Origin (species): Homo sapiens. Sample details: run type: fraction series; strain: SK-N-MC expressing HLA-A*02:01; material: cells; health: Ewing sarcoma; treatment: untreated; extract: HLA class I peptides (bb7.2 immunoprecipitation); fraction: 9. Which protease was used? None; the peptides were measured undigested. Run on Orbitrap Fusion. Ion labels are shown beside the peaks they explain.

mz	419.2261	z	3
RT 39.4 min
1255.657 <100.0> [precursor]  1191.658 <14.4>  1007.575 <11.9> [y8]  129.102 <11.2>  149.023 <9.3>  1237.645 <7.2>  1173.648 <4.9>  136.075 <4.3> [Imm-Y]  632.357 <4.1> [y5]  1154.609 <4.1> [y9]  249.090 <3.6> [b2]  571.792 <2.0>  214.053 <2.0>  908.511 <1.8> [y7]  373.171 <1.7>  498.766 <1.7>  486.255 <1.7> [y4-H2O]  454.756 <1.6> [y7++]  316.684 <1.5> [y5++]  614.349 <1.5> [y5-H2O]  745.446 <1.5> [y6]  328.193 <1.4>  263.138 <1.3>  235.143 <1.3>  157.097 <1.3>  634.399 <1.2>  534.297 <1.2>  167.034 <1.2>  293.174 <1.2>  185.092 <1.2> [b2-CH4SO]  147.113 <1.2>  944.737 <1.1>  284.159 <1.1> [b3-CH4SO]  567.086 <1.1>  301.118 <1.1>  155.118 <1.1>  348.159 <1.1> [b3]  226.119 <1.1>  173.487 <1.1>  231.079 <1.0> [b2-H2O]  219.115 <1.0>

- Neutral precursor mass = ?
  1254.656 Da, calculated as (m/z − 1.00728) × 3.

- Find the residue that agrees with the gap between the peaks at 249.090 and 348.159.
  Spacing 99.069 -> valine (V), residue mass 99.068.

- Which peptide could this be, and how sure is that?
  TM[Oxidation]VYIKEDKL
P(correct): 0.99

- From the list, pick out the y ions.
  y5, y6, y7, y8 and y9.

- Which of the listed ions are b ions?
  b2 and b3.

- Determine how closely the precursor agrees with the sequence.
  Theoretical m/z = 419.2249, thus error = +2.8 ppm.

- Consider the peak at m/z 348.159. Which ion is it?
  m/z 348.159 is assigned as b3, that is, the first 3 residues (TMV), charge 1+.